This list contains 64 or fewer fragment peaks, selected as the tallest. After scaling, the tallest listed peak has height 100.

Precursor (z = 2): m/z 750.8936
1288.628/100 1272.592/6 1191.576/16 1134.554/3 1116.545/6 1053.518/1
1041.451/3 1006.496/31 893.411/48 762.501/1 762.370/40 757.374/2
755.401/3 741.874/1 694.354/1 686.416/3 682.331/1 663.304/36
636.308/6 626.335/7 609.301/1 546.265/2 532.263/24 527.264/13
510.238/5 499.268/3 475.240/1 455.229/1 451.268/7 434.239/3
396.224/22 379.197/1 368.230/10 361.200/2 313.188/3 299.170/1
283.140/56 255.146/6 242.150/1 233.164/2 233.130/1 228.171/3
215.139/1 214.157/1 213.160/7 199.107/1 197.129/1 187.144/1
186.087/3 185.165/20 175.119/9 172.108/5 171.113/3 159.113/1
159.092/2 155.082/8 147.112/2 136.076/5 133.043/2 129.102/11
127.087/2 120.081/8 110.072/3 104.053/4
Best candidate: LVPGQLMVMGNWR
ID confidence: 0.99
Modifications: none | Molecular formula: C67H109N19O16S2 | Calculated monoisotopic mass: 1499.7741 Da | Cleavages seen: 12 of 12 | Species: Nematostella vectensis | Residues the ladder does not order: none
Marked peaks: 175.119 -> y1, 361.200 -> y2, 475.240 -> y3, 532.263 -> y4, 663.304 -> y5, 762.370 -> y6, 893.411 -> y7, 1006.496 -> y8, 1134.554 -> y9, 1191.576 -> y10, 1288.628 -> y11, 694.354 -> y12^2, 213.160 -> b2, 636.308 -> y11-NH3^2, 185.165 -> a2, 127.087 -> PG-CO internal, 155.082 -> PG internal, 186.087 -> GQ internal, 197.129 -> VP internal, 214.157 -> QL-CO internal, 242.150 -> QL internal, 283.140 -> PGQ internal, 299.170 -> GQL internal, 396.224 -> PGQL internal, 527.264 -> PGQLM internal, 626.335 -> PGQLMV internal, 104.053 -> imm M, 159.092 -> imm W

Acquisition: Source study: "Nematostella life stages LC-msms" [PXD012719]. The sample comes from Nematostella vectensis. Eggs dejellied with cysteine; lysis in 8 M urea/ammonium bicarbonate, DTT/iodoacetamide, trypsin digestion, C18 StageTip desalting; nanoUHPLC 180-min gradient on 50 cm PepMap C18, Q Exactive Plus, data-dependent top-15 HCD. Protein digestion was performed with trypsin. Fragments with a clear isotope pattern were recalculated as singly charged ions.